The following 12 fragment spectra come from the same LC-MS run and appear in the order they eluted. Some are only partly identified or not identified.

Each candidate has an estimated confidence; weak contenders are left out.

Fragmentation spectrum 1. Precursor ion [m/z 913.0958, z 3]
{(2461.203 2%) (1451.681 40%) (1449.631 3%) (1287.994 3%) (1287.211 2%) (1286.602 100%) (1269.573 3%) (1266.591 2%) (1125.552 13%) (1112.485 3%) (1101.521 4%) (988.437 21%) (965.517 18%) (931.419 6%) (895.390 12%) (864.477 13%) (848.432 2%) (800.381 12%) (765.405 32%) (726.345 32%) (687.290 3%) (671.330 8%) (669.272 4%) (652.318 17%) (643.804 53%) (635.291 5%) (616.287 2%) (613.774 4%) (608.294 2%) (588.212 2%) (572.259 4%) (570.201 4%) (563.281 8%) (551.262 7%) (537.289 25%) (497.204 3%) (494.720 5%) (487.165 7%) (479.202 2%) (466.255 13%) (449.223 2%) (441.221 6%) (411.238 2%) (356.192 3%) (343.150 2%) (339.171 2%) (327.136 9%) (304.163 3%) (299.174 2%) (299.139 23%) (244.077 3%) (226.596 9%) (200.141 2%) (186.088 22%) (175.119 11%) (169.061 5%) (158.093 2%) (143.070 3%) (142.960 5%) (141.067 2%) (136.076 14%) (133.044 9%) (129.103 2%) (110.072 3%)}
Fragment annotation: -
Interpretation: unidentified

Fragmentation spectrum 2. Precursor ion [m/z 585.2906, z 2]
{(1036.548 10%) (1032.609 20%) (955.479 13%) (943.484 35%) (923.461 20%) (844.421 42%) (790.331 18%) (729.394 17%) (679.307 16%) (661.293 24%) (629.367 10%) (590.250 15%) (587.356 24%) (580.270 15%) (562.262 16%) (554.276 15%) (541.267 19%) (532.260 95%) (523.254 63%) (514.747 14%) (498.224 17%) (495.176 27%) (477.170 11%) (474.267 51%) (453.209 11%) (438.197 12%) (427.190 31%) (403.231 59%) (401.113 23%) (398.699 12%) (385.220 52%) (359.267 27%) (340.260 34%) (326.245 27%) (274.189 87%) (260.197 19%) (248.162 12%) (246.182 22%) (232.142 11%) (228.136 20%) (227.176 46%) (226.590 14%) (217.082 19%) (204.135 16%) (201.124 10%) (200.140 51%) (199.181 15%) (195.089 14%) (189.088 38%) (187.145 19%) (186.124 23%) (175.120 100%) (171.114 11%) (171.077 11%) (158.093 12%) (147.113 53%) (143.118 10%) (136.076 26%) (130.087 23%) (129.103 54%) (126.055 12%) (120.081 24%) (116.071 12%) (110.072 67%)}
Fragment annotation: -
Interpretation: unknown

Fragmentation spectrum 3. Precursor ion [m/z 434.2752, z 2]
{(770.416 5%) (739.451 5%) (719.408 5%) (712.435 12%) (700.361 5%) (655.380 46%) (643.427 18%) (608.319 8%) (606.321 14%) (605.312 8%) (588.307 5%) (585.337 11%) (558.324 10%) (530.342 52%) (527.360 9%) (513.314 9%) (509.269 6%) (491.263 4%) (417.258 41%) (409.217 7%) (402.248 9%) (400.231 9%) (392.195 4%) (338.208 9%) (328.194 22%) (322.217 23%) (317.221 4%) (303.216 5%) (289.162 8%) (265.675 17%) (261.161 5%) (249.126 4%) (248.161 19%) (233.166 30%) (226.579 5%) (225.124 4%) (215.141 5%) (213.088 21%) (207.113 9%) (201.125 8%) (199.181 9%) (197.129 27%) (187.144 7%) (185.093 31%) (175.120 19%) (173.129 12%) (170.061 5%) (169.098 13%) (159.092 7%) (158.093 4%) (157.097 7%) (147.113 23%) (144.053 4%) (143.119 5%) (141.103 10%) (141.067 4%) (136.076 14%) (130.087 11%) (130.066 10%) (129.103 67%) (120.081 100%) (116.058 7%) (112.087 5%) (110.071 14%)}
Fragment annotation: [(147.113, "y1"), (303.216, "y2"), (417.258, "y3"), (530.342, "y4"), (265.675, "y4++"), (643.427, "y5"), (322.217, "y5++"), (225.124, "b2"), (338.208, "b3"), (129.103, "y1-H2O"), (130.087, "y1-NH3"), (400.231, "y3-NH3"), (513.314, "y4-NH3"), (207.113, "b2-H2O"), (197.129, "a2"), (112.087, "immonium R-NH3")]
Interpretation: (pyro)-QLLLNRK, probability 0.85
Theoretical neutral mass: 866.5338 Da; Bond coverage: 5 of 6

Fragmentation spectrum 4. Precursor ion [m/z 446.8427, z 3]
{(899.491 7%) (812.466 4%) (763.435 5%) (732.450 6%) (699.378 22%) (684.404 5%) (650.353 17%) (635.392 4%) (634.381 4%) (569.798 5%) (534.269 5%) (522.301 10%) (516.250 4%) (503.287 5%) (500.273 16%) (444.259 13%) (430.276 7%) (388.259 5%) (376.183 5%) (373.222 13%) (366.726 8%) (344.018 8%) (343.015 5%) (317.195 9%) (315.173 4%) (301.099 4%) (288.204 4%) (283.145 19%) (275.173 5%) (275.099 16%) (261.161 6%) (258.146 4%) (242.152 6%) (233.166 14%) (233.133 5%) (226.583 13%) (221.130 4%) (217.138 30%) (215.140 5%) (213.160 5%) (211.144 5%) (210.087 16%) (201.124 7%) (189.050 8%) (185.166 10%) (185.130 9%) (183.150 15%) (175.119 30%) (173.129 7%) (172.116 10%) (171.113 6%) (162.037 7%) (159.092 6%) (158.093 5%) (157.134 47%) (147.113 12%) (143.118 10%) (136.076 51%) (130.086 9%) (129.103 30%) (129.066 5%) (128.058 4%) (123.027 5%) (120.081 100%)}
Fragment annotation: -
Interpretation: no peptide assigned

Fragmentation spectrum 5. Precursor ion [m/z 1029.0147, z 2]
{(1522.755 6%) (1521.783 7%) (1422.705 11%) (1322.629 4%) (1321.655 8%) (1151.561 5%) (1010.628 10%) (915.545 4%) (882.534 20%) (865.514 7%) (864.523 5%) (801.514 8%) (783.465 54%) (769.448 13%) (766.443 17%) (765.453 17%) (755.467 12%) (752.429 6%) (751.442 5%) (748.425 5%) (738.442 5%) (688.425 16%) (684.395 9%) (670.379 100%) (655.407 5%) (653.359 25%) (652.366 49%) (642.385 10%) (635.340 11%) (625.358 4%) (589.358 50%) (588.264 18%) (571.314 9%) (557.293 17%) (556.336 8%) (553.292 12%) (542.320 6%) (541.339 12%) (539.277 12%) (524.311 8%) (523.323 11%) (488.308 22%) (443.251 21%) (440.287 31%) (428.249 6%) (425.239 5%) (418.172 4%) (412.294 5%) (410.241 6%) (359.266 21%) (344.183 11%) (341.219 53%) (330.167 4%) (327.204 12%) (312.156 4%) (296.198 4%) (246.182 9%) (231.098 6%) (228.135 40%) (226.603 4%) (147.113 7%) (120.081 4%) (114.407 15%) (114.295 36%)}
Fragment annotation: -
Interpretation: not identified

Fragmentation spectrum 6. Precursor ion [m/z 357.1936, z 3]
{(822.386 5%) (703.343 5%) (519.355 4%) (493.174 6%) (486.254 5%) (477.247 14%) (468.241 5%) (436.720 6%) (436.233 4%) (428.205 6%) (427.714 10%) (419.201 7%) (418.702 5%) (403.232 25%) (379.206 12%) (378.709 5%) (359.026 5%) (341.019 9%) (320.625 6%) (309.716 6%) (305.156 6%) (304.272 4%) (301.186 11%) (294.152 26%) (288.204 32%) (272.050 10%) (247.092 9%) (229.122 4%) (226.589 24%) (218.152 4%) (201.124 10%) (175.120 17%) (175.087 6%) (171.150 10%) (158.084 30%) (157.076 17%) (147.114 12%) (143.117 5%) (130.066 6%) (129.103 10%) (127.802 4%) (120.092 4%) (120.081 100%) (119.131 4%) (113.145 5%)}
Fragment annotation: -
Interpretation: no confident match

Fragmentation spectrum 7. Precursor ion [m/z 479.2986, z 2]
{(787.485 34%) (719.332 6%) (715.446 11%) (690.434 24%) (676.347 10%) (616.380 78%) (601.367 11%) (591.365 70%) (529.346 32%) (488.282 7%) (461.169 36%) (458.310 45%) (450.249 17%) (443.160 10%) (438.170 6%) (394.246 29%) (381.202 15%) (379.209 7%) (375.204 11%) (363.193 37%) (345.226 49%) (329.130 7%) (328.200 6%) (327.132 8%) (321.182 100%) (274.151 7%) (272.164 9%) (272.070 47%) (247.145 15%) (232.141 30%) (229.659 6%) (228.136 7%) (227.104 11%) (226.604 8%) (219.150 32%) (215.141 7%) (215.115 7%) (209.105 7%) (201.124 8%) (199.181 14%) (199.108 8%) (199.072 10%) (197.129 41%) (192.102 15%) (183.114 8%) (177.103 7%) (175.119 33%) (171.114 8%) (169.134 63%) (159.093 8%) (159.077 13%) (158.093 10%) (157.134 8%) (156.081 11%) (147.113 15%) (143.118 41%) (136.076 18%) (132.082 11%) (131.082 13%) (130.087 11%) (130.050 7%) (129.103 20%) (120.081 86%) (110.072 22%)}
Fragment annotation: [(175.119, "y1"), (591.365, "y5"), (690.434, "y6"), (787.485, "y7"), (394.246, "y7++"), (171.114, "b2"), (158.093, "y1-NH3"), (143.118, "a2"), (120.081, "immonium F")]
Interpretation: GLPVLGVFR, probability 0.65

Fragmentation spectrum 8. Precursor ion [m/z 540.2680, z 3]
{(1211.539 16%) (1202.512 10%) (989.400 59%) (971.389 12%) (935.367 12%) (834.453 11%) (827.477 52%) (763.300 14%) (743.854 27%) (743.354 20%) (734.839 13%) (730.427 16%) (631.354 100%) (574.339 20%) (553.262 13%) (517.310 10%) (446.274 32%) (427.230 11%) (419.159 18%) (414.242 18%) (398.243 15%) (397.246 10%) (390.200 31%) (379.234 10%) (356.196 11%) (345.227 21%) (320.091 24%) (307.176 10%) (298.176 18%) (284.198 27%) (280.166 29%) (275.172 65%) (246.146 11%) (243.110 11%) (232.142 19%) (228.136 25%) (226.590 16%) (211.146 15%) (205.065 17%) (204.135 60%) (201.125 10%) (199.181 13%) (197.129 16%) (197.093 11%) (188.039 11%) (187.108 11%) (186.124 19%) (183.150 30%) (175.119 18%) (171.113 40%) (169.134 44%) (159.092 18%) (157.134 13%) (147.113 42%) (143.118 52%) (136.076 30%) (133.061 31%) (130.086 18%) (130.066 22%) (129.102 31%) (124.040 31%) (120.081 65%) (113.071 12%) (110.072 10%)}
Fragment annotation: -
Interpretation: unidentified

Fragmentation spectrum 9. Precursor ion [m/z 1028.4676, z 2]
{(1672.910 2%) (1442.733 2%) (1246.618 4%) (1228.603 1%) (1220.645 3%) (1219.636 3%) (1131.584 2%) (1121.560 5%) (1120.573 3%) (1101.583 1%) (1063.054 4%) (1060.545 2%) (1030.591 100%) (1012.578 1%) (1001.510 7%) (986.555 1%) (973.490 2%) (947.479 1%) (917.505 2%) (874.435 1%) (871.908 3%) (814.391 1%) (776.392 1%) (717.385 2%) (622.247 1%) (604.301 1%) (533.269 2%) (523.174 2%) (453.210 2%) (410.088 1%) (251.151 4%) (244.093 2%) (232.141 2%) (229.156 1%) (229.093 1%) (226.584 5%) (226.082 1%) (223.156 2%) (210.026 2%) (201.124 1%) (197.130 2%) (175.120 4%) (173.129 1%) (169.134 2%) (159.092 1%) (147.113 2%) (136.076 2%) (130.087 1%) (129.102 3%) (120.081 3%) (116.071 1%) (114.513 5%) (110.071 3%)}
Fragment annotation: -
Interpretation: unassigned

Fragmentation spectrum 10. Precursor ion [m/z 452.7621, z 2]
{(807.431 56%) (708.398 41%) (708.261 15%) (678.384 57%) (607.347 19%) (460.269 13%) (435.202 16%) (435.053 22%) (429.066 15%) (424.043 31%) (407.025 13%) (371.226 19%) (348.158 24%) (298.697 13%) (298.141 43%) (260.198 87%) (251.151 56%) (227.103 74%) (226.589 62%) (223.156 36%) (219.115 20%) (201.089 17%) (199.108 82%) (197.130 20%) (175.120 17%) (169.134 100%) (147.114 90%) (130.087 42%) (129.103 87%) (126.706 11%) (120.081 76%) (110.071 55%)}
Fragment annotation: -
Interpretation: none found

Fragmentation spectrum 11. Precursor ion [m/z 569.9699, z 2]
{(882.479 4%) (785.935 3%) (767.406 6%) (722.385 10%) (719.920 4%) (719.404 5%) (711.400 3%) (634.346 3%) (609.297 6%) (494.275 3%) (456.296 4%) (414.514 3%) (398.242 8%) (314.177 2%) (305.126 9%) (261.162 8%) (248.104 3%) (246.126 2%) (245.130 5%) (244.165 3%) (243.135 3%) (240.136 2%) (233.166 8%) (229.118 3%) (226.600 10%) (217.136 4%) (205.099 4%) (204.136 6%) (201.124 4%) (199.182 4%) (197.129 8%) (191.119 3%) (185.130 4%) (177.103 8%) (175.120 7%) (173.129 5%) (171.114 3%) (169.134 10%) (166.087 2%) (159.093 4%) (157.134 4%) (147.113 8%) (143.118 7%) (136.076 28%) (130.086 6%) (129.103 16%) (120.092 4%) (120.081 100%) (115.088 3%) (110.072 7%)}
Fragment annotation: -
Interpretation: no confident match

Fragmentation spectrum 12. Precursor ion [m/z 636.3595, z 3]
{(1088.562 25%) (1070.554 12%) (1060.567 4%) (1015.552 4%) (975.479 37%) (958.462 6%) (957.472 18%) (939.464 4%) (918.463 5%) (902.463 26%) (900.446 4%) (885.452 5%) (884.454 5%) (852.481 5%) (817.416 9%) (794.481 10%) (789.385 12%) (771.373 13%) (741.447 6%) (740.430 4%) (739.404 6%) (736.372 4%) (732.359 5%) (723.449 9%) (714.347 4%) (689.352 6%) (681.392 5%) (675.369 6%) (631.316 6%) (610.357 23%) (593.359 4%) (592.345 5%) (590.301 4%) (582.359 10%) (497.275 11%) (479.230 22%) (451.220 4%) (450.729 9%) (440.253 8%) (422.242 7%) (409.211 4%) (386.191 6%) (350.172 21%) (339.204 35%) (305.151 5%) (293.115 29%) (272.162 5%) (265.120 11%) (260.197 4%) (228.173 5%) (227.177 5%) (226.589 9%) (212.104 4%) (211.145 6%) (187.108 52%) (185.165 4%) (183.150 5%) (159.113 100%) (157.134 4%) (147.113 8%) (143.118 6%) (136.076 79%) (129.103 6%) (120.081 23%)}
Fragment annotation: -
Interpretation: no confident match

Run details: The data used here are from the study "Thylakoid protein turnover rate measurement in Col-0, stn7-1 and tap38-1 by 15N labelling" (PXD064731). Sample: Arabidopsis thaliana. The study asks how state transitions affect thylakoid protein turnover in Arabidopsis. In vivo 15N labelling was used to measure turnover rates in wild type Col-0 and in stn7-1 and tap38-1 knockout mutants, which are locked in State I and State II respectively. Only two wild-type runs, at labelling time points T0 and T1, are present here. The sample: strain: Col-0; genotype: wild type; treatment: 15N metabolic labelling. The proteins had been digested by trypsin. Instrument: Orbitrap Exploris 240, HCD.